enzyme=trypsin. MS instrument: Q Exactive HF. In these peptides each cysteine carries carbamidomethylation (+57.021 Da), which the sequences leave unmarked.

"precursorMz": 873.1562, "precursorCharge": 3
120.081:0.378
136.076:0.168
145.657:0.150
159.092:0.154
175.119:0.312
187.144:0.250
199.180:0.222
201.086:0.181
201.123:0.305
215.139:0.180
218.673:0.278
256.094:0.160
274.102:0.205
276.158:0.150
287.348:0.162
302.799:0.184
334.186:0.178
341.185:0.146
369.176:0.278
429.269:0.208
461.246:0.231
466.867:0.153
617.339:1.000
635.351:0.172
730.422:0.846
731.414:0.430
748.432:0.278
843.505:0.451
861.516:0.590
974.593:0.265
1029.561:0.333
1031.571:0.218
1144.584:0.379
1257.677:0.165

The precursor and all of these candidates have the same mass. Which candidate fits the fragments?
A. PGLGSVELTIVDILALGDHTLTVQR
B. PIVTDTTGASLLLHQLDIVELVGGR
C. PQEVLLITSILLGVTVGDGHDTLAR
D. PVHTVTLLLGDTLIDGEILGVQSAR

Answer D: PVHTVTLLLGDTLIDGEILGVQSAR.

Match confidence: 99%
Assigned peaks: 175.119 y1; 187.144 internal TL-CO; 201.123 internal TV; 215.139 internal TL; 256.094 internal GDT-H2O; 274.102 internal GDT; 334.186 b3; 461.246 y4; 617.339 y6; 635.351 b6; 730.422 y7; 748.432 b7; 843.505 y8; 861.516 b8; 974.593 b9; 1029.561 y10; 1144.584 y11; 1257.677 y12